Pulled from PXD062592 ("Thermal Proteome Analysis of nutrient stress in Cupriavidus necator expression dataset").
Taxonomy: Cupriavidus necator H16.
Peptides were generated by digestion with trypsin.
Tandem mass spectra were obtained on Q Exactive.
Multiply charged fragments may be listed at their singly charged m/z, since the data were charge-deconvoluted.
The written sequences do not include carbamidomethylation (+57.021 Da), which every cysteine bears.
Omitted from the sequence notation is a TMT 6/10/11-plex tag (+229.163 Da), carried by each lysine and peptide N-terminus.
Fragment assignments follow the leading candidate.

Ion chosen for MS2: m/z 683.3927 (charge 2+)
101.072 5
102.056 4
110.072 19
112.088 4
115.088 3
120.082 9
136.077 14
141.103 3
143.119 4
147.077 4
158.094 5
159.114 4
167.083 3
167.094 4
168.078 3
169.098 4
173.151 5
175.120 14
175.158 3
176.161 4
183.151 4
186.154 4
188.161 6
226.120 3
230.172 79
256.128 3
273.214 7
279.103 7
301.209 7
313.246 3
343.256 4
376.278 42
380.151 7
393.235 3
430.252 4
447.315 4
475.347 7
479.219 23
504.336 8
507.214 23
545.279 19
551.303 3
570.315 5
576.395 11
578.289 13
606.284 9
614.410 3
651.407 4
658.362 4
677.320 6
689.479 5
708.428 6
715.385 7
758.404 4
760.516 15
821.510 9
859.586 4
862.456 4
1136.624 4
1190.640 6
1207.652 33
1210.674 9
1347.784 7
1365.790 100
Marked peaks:
  376.278 y1+ +K
  447.315 y2+ +A
  504.336 y3+ +G
  651.407 y4+ +F
  708.428 y5+ +G
  821.510 y6+ +L
  301.209 b1+ +A
  430.252 b2+ +E
  545.279 b3+ +D
  658.362 b4+ +L
  715.385 b5+ +G
  862.456 b6+ +F
  273.214 a1+
  1365.790 prec+
  102.056 immonium E
  120.082 immonium F
  230.172 intact tag
Candidate: AEDLGFGAK
P(correct): 99%
Close rivals: none
Modifications: only the fixed ones
Monoisotopic mass: 1364.7706 Da
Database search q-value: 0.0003
Protein match: H-NS histone family protein (H16_B0227, Q0K4P6)
Protein positions: 44-52
Species: Cupriavidus necator
Measured neutral mass: 1364.771 Da